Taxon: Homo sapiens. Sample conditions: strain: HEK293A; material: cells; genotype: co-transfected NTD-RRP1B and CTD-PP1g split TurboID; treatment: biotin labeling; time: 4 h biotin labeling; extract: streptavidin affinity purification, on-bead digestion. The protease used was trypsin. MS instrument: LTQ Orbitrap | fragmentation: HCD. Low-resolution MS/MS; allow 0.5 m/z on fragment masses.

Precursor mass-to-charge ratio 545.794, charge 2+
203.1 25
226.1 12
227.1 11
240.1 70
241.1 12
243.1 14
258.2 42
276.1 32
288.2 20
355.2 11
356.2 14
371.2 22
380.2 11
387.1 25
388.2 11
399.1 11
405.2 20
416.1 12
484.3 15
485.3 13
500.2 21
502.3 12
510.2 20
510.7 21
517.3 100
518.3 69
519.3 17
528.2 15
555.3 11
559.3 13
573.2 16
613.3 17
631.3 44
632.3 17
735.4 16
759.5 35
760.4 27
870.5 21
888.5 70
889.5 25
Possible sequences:
- AMEKILEEK | 0.99
Modified residues: none | Elemental formula: C47H83N11O16S | Monoisotopic mass: 1089.5740 Da | Source protein: ESF1 homolog (ESF1, Q9H501) | Protein positions: 785-793 | Protein's organism: Homo sapiens | Residues the ladder does not order: E8-K9
Annotation:
276.1 y2
405.2 y3
631.3 y5
759.5 y6
380.2 y6^2
888.5 y7
510.2 y8^2
203.1 b2
573.2 b5
258.2 y2-H2O
387.1 y3-H2O
613.3 y5-H2O
870.5 y7-H2O
555.3 b5-H2O
632.3 y5+i
889.5 y7+i